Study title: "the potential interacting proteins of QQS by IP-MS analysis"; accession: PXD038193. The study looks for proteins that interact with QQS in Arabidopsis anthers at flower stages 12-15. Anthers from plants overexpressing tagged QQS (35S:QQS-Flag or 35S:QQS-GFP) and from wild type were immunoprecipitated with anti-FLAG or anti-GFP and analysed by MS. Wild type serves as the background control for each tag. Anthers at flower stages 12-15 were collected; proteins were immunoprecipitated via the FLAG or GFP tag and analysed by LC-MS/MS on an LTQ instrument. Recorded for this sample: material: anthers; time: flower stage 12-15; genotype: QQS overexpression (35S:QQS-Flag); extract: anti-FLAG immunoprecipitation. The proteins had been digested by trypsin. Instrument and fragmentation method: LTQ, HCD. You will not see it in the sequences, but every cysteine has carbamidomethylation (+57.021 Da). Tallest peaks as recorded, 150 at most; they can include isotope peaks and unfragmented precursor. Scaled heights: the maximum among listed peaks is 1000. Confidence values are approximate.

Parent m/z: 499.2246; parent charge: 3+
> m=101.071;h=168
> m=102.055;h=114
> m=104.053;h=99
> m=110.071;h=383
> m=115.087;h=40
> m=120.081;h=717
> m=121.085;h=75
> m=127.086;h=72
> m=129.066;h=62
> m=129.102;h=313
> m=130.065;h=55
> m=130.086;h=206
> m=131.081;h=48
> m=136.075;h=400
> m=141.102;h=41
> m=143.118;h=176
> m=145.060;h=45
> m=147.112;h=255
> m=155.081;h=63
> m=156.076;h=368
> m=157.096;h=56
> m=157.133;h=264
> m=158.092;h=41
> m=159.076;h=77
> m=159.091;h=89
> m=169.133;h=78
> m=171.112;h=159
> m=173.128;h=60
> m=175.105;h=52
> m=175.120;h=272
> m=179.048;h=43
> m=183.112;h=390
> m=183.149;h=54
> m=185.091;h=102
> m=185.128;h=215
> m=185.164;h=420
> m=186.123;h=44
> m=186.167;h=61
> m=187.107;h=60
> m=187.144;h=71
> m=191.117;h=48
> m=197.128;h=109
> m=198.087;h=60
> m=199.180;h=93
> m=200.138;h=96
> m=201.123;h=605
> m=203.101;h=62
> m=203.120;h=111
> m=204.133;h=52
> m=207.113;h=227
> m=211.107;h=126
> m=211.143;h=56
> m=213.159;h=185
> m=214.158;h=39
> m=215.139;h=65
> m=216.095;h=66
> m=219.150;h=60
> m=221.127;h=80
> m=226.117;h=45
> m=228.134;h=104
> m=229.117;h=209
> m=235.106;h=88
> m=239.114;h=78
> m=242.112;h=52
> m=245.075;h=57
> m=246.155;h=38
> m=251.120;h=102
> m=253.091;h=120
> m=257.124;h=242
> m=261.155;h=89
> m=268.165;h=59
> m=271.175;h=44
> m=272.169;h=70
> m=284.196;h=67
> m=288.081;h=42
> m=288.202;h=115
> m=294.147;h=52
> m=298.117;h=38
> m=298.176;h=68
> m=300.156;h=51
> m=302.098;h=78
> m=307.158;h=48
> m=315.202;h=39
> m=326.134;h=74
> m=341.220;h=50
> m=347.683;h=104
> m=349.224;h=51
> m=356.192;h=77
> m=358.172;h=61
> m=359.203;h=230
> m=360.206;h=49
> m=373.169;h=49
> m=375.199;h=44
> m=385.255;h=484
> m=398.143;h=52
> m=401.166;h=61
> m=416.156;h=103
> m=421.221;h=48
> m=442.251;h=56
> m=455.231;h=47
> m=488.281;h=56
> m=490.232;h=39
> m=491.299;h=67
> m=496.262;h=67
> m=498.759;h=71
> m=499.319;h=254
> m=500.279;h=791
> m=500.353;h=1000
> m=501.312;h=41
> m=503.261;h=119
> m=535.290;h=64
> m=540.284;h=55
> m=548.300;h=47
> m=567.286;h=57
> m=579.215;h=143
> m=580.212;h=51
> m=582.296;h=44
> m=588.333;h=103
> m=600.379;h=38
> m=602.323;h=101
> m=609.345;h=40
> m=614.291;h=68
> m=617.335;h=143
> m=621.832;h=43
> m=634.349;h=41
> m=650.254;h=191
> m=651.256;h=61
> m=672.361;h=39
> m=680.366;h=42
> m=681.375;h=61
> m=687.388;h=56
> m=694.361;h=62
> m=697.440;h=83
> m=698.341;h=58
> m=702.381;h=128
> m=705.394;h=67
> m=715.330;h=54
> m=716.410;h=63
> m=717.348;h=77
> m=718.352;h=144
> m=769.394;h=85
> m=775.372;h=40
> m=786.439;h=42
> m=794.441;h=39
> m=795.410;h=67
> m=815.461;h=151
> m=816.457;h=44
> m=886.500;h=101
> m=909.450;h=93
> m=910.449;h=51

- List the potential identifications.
  HDYYAAGSQFVTH
Confidence: very strong
Other contenders: nothing close

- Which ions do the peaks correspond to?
  101.07 -> imm(Q); 110.07 -> imm(H); 120.08 -> imm(F); 121.09 -> imm(F) isotope; 129.07 -> y2++; 136.08 -> imm(Y); 156.08 -> y1; 239.11 -> y2-H2O; 253.09 -> b2; 257.12 -> y2; 307.16 -> y5-H2O++; 356.19 -> y3; 375.20 -> int QFV; 398.14 -> b3-H2O; 416.16 -> b3; 503.26 -> y4; 579.22 -> b4; 614.29 -> y5-NH3; 650.25 -> b5; 651.26 -> b5 isotope; 718.35 -> y6; 775.37 -> y7

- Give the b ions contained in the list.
  b2, b3, b4 and b5.

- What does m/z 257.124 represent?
  mz=257.124; ion=y2; description=the last 2 residues (TH), charge 1+

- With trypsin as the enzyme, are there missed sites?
  There are none.

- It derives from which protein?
  Arogenate dehydrogenase 2, chloroplastic (TYRAAT2, Q9LMR3), residues 229 to 241; the same sequence is also encoded elsewhere (other genes: 1).